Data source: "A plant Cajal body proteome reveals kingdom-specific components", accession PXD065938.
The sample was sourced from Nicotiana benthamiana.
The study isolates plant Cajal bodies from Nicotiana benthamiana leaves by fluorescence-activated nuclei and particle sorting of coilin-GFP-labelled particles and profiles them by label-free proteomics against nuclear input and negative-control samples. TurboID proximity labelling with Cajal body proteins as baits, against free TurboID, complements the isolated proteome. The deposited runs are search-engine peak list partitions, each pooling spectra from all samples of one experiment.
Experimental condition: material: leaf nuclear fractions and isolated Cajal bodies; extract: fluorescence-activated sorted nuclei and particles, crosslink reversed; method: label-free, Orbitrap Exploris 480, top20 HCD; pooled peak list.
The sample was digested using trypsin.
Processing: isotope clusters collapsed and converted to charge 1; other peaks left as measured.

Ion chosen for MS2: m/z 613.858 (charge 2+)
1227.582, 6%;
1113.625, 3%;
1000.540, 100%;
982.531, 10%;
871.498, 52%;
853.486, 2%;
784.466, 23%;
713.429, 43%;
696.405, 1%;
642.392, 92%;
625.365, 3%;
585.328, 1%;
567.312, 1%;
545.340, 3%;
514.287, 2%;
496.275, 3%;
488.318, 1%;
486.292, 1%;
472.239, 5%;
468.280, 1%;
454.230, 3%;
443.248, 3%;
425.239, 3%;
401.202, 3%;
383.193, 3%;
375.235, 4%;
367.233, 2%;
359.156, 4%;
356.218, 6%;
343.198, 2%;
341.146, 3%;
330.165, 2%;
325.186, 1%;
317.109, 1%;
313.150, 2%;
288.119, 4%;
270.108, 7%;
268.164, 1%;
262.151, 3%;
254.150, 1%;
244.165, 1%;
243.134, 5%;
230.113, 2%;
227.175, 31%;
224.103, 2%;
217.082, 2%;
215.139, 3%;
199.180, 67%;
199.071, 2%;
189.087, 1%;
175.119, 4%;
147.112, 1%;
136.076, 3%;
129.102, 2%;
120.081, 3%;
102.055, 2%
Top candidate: LIESAAPGIISR
Reliability: very high, 99%
Other candidates: -
Calculated monoisotopic mass: 1225.7030 Da | Matched intensity: 93% | Bonds covered: 11 of 11 | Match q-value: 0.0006 | Neutral mass: 1225.701 Da | Stretches of unproven order: none
Matched peaks:
1227.582, 6% unassigned;
1113.625, 3% y(11);
1000.540, 100% y(10);
982.531, 10% y(10)-H2O;
871.498, 52% y(9);
853.486, 2% y(9)-H2O;
784.466, 23% y(8);
713.429, 43% y(7);
696.405, 1% y(7)-NH3;
642.392, 92% y(6);
625.365, 3% y(6)-NH3;
585.328, 1% b(6);
567.312, 1% b(6)-H2O;
545.340, 3% y(5);
514.287, 2% b(5);
496.275, 3% b(5)-H2O;
488.318, 1% y(4);
486.292, 1% a(5);
472.239, 5% unassigned;
468.280, 1% int(PGIIS);
454.230, 3% unassigned;
443.248, 3% b(4);
425.239, 3% b(4)-H2O;
401.202, 3% int(IESA);
383.193, 3% unassigned;
375.235, 4% y(3);
367.233, 2% unassigned;
359.156, 4% int(ESAA);
356.218, 6% b(3);
343.198, 2% unassigned;
341.146, 3% unassigned;
330.165, 2% int(IES);
325.186, 1% unassigned;
317.109, 1% unassigned;
313.150, 2% unassigned;
288.119, 4% int(ESA);
270.108, 7% int(ESA-H2O);
268.164, 1% int(PGI);
262.151, 3% y(2);
254.150, 1% unassigned;
244.165, 1% unassigned;
243.134, 5% int(IE);
230.113, 2% int(SAA);
227.175, 31% b(2);
224.103, 2% unassigned;
217.082, 2% int(ES);
215.139, 3% int(IE-CO);
199.180, 67% a(2);
199.071, 2% int(ES-H2O);
189.087, 1% int(ES-CO);
175.119, 4% y(1);
147.112, 1% unassigned;
136.076, 3% unassigned;
129.102, 2% unassigned;
120.081, 3% unassigned;
102.055, 2% imm. E